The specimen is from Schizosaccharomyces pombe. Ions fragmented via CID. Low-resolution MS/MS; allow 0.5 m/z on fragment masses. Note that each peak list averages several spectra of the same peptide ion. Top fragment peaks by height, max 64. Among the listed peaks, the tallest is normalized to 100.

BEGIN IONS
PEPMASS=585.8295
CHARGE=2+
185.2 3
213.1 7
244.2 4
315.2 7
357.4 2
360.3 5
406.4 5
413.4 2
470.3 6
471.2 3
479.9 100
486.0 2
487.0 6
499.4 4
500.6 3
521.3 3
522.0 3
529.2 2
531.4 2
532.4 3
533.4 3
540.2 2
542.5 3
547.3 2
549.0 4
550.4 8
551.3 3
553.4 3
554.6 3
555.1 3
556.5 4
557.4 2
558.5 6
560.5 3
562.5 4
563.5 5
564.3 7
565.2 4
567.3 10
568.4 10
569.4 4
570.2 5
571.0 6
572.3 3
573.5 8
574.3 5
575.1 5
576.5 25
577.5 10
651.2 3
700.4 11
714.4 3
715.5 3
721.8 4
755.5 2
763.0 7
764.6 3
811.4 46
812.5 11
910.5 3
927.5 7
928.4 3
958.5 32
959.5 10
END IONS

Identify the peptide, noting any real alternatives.
IVFPNNEIPK [near certain]

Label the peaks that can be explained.
244.2 y2 +PK, 714.4 y6, 811.4 y7 +P, 958.5 y8 +F, 479.9 y8 2+, 213.1 b2 +IV, 360.3 b3 +F, 927.5 b8, 553.4 b5-H2O, 910.5 b8-NH3, 185.2 a2, 576.5 p-H2O 2+, 812.5 y7 13C, 928.4 b8 13C, 959.5 y8 13C

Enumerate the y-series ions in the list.
y2, y6, y7 and y8.